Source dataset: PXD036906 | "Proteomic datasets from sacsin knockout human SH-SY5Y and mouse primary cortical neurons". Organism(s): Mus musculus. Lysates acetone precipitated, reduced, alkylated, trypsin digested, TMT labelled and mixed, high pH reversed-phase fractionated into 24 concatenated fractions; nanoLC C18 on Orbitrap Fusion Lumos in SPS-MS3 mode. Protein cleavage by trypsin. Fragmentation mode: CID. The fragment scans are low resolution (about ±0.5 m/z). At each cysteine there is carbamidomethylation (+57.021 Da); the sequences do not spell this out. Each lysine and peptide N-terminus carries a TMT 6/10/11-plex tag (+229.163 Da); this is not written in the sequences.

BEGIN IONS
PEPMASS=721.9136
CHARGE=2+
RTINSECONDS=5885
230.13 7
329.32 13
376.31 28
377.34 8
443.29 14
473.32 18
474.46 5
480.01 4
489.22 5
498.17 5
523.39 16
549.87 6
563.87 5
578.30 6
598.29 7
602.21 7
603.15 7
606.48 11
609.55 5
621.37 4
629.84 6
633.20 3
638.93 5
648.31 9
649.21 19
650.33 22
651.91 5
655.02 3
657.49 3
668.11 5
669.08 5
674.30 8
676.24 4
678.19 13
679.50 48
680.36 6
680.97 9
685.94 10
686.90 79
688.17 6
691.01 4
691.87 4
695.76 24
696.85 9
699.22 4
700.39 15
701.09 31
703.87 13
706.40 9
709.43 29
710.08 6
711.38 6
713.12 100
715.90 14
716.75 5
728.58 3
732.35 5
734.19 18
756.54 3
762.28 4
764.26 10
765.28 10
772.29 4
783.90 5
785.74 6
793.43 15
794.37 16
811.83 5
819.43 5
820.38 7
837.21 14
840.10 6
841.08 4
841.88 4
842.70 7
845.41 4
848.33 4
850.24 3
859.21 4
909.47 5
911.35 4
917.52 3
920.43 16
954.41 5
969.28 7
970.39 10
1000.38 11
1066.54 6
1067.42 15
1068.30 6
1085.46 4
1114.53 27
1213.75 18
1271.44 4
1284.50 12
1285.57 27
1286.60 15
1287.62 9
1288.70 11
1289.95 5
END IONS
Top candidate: VNYQWFK (confidence 99%)
Mods: only the fixed ones; Molecular formula: C65[13C]8H105N13[15N]2O15; Calculated mass: 1441.8124 Da; Precursor error: +0.2 ppm; Matched intensity: 31%; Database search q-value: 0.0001; Protein: MAM domain-containing glycosylphosphatidylinositol anchor protein 1 (Mdga1, Q0PMG2); Protein's organism: Mus musculus; Precursor neutral mass: 1441.813 Da
What each peak is: y1 (376.31); y2 (523.39); y3 (709.43); y4 (837.21); y5 (1000.38); y6 (1114.53); b1 (329.32); b2 (443.29); b3 (606.48); b4 (734.19); b5 (920.43); b6 (1067.42); y4-NH3 (820.38); a3 (578.30); a4 (706.40); parent-H2O++ (713.12); y1 isotope (377.34); b6 isotope (1068.30)